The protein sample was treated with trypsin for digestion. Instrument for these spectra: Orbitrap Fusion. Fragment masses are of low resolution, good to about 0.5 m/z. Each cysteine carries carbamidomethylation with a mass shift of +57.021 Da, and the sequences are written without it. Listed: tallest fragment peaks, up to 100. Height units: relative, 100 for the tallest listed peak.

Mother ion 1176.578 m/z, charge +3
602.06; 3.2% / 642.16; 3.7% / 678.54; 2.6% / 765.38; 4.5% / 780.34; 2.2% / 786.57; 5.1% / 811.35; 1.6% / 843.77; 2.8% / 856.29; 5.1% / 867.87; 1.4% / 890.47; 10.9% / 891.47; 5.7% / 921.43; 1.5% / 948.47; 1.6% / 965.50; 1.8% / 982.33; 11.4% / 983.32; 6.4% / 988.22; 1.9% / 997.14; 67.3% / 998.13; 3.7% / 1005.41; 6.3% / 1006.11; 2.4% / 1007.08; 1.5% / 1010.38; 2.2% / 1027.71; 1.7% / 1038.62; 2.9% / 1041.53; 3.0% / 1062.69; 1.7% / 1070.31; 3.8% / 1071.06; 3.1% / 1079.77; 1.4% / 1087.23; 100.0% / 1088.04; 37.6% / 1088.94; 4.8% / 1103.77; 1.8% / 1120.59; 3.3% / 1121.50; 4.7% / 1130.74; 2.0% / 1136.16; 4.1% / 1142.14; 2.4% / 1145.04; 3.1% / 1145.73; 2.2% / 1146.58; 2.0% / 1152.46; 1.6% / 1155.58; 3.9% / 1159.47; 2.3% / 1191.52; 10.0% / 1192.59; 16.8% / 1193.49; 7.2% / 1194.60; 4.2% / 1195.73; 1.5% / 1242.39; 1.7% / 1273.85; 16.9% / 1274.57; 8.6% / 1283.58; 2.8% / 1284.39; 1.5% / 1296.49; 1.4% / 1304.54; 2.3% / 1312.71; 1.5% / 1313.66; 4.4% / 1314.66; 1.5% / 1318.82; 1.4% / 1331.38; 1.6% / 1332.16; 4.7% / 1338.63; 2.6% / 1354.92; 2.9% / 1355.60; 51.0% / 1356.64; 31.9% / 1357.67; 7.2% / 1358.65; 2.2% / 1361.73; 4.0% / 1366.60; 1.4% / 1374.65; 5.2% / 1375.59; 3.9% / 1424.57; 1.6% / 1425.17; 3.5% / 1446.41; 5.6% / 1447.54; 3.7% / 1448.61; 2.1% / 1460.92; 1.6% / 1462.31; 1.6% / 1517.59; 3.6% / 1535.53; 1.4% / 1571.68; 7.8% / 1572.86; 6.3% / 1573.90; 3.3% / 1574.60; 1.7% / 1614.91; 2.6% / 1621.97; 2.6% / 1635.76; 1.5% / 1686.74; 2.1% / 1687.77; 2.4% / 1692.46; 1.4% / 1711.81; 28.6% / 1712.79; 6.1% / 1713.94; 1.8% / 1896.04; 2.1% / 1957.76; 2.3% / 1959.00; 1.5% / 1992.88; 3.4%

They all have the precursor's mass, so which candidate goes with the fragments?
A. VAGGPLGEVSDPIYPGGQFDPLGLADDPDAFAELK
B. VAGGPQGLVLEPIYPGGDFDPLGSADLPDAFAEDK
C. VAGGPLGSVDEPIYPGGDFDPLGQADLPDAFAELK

Candidate A, VAGGPLGEVSDPIYPGGQFDPLGLADDPDAFAELK. The number of matched b and y ions is 27 for A, 9 for B and 15 for C.

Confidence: very strong
Peak annotations: 780.34 b9, 890.47 y8, 891.47 y8 13C, 982.33 b11, 983.32 b11 13C, 1005.41 y9, 1038.62 y20^2, 1087.23 y21^2, 1120.59 y10, 1191.52 y11, 1192.59 b13, 1193.49 b13 13C, 1273.85 y24^2, 1304.54 y12, 1355.60 b14, 1356.64 b14 13C, 1361.73 y13, 1374.65 y26^2, 1571.68 y15, 1572.86 y15 13C, 1686.74 y16, 1687.77 y16 13C